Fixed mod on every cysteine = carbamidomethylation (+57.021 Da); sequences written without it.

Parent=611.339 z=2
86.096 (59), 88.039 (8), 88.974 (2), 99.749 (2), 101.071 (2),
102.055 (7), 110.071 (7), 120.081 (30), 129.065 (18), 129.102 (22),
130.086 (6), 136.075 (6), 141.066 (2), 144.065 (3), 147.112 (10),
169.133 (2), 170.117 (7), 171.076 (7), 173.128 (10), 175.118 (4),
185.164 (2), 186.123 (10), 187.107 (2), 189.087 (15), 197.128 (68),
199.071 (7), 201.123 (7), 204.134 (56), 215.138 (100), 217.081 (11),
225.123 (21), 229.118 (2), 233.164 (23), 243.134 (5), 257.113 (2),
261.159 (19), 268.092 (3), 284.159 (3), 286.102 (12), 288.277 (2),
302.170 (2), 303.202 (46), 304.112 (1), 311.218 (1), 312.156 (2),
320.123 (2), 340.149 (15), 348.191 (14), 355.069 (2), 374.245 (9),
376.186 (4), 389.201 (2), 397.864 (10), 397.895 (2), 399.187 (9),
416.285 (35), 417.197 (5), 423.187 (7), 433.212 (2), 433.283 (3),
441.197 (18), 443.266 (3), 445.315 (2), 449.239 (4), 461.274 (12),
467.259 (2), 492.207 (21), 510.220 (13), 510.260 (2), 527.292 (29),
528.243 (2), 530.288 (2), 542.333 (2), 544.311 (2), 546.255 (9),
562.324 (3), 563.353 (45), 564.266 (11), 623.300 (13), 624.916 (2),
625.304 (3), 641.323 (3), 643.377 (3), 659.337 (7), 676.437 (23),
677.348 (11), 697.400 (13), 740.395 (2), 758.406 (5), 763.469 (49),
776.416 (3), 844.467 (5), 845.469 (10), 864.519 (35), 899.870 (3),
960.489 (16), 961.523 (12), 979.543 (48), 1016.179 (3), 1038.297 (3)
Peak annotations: [(147.11, "y1"), (204.13, "y2"), (303.20, "y3"), (416.29, "y4"), (563.35, "y5"), (676.44, "y6"), (763.47, "y7"), (864.52, "y8"), (979.54, "y9"), (243.13, "b2"), (129.10, "y1-H2O"), (130.09, "y1-NH3"), (186.12, "y2-H2O"), (187.11, "y2-NH3"), (961.52, "y9-H2O"), (225.12, "b2-H2O"), (340.15, "b3-H2O"), (441.20, "b4-H2O"), (102.06, "a1"), (215.14, "a2"), (171.08, "internal TS-H2O"), (173.13, "internal SL-CO"), (189.09, "internal TS"), (199.07, "internal DT-H2O"), (201.12, "internal SL"), (217.08, "internal DT"), (229.12, "internal ID"), (284.16, "internal TSL-H2O"), (286.10, "internal DTS-H2O"), (302.17, "internal TSL"), (304.11, "internal DTS"), (348.19, "internal SLF"), (374.25, "internal LFL"), (417.20, "internal IDTS"), (449.24, "internal TSLF"), (461.27, "internal SLFL"), (86.10, "imm. L/I"), (88.04, "imm. D"), (120.08, "imm. F")]
Interpretation: EIDTSLFLVGK
ID confidence: very strong
Calculated monoisotopic mass: 1220.6653 Da; Cleavages seen: 9 of 10; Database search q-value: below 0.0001; Stretches of unproven order: E1-I2
Looks chimeric with: LFDFGLPPSAR/2 at m/z 610.33, with y1 175.12, b2 261.16, b3 376.19, y5 527.29, y7 697.40, y8 844.47

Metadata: Sample from Schistosoma mansoni. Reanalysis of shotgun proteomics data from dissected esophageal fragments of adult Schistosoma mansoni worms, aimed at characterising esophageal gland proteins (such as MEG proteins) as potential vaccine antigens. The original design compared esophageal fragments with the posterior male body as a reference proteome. Recorded for this sample: material: esophageal fragment of adult worm; time: adult, 45 days after mouse infection. The digestion used trypsin. Instrument | Q Exactive HF.